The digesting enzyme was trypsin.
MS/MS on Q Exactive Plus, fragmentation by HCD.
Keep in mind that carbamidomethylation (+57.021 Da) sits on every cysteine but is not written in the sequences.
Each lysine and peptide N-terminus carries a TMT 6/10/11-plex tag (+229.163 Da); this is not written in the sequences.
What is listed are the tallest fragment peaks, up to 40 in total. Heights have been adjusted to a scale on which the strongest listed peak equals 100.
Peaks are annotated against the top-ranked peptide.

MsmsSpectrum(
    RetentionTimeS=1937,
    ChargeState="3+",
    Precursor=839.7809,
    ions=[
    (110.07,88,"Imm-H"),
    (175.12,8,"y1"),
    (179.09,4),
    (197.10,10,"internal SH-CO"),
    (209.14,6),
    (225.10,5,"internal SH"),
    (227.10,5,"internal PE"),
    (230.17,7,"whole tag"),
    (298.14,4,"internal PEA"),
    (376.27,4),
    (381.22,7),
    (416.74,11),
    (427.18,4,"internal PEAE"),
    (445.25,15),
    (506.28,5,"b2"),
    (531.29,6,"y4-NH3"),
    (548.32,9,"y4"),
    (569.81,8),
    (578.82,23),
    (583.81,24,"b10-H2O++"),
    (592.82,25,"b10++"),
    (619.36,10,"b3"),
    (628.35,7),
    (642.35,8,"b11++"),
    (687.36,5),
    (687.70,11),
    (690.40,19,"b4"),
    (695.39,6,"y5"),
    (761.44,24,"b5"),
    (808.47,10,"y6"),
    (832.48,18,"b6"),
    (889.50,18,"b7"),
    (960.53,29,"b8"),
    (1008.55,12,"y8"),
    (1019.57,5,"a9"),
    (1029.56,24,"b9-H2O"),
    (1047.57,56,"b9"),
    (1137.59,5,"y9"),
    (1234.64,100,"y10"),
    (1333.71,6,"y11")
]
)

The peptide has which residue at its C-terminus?
Residue: arginine (R).

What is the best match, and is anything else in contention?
{"EFLAAAGASHVPEAELFPYLR": "99%"}